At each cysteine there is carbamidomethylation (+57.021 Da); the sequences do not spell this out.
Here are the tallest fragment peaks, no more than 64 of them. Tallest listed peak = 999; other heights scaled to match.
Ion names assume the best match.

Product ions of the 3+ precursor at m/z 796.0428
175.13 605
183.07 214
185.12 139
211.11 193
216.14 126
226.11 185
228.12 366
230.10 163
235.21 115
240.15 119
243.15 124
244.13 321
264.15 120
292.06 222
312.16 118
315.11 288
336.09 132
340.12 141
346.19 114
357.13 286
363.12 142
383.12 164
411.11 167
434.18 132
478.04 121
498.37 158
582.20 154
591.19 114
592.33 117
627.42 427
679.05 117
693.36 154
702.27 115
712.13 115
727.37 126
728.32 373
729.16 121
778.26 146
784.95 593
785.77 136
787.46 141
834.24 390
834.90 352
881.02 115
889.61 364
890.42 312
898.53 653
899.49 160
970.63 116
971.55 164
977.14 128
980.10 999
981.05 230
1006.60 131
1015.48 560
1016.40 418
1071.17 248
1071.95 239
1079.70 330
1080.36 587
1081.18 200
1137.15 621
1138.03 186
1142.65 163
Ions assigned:
175.13  y1
582.20  y4
434.18  y6^2
498.37  y7^2
627.42  y9^2
728.32  y11^2
784.95  y12^2
834.24  y13^2
898.53  y14^2
980.10  y15^2
1015.48  y16^2
1080.36  y17^2
1137.15  y18^2
228.12  b2
357.13  b3
591.19  b5
693.36  y5-H2O
211.11  b2-NH3
340.12  b3-NH3
411.11  b4-NH3
702.27  b6-NH3
Candidate sequences: {"INEAYQVLSDEEKREEYDR": "99%"}
PTMs: none; Formula: C101H156N28O39; Precursor error: -0.8 ppm; Explained intensity: 50%; Bond coverage: 13 of 18; Source protein: DnaJ protein, putative (PBANKA_1224200, A0A509ANU3); Precursor neutral mass: 2385.107 Da; Stretches of unproven order: S9-D10, R14-E15, E16-D18

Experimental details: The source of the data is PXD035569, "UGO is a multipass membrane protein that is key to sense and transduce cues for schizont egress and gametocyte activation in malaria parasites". Sample species: Plasmodium berghei ANKA. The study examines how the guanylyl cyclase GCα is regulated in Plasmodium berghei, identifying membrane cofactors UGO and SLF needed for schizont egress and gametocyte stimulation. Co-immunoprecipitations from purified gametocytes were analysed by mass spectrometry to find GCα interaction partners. Sample conditions: strain: ANKA; material: purified gametocytes; extract: co-immunoprecipitation, on-bead trypsin digest. Cleavage enzyme: trypsin. MS/MS acquired on Orbitrap Fusion Lumos. Fragments were measured at unit resolution, so match them within 0.5 m/z.